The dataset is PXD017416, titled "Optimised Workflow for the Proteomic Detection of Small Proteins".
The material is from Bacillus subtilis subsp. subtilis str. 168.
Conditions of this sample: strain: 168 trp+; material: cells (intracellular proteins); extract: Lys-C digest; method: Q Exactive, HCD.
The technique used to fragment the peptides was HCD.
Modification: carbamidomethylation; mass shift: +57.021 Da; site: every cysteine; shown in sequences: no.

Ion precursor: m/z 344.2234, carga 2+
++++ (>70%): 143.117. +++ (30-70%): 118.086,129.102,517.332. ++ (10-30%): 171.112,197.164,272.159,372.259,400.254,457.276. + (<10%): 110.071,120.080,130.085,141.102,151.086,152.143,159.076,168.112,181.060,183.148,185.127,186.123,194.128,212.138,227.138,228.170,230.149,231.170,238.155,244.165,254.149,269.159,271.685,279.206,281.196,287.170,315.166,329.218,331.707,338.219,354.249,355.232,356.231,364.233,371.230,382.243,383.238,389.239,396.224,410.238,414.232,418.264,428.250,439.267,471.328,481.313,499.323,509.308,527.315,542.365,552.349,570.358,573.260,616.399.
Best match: AVKTGLV - almost certain, 99%
Modifications: none
Molecular formula: C31H58N8O9
Calculated mass: 686.4327 Da
Share of listed intensity explained: 68%
Protein's organism: Bacillus subtilis
Cleavage: one end was not made by the enzyme
Residues the ladder does not order: none
Peak annotations: [(118.086, "y1"), (143.117, "a2"), (159.076, "internal-TG"), (171.112, "b2"), (212.138, "internal-KT-H2O"), (228.170, "internal-VK"), (230.149, "internal-KT"), (231.170, "y2"), (254.149, "internal-TGL-H2O"), (269.159, "internal-KTG-H2O"), (272.159, "internal-TGL"), (281.196, "b3-H2O"), (287.170, "internal-KTG"), (329.218, "internal-VKT"), (371.230, "y4-H2O"), (372.259, "a4"), (382.243, "b4-H2O"), (389.239, "y4"), (400.254, "b4"), (439.267, "b5-H2O"), (457.276, "b5"), (499.323, "y5-H2O"), (517.332, "y5"), (542.365, "a6"), (552.349, "b6-H2O"), (570.358, "b6"), (616.399, "y6")]